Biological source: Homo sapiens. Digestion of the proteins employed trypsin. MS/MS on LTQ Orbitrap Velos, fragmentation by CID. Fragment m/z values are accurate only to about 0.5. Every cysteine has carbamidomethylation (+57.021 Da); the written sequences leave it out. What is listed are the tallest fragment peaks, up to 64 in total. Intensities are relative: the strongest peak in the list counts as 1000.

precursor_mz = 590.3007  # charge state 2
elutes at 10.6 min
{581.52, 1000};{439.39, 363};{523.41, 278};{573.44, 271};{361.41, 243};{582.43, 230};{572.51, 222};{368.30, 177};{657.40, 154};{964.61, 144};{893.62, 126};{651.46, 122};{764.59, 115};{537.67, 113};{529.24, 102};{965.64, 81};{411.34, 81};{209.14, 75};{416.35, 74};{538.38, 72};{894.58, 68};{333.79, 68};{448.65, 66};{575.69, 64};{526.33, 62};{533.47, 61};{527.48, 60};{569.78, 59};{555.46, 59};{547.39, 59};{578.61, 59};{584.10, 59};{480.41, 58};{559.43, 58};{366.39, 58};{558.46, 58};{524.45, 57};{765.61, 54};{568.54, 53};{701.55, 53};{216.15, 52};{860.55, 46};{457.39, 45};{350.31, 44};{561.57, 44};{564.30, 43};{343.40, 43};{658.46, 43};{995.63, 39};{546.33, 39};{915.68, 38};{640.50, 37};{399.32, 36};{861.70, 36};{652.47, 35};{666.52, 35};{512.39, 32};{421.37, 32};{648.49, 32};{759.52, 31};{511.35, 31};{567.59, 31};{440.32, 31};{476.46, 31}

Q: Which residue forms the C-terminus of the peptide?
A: Lysine, written K.

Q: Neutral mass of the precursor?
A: M = (m/z − 1.00728) × 2 = 1178.587 Da.

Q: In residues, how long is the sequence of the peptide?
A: The peptide is 11 residues long.

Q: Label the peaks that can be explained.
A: 523.41 = y5, 651.46 = y6 +Q, 764.59 = y7 +L, 893.62 = y8 +E, 964.61 = y9 +A, 216.15 = b2 +NT, 416.35 = b4 +AE, 529.24 = b5 +L, 657.40 = b6 +Q, 399.32 = b4-NH3, 511.35 = b5-H2O, 512.39 = b5-NH3, 640.50 = b6-NH3, 581.52 = parent-H2O^2, 524.45 = y5 isotope, 652.47 = y6 isotope, 658.46 = b6 isotope, 765.61 = y7 isotope, 894.58 = y8 isotope, 965.64 = y9 isotope

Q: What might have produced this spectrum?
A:
  NTAELQPESGK[Label:13C(6)] [0.99]

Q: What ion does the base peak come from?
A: What appears at m/z 581.52 is parent-H2O^2, namely the whole peptide after loss of water.

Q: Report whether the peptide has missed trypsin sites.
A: None.

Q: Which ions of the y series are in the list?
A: y5, y6, y7, y8 and y9.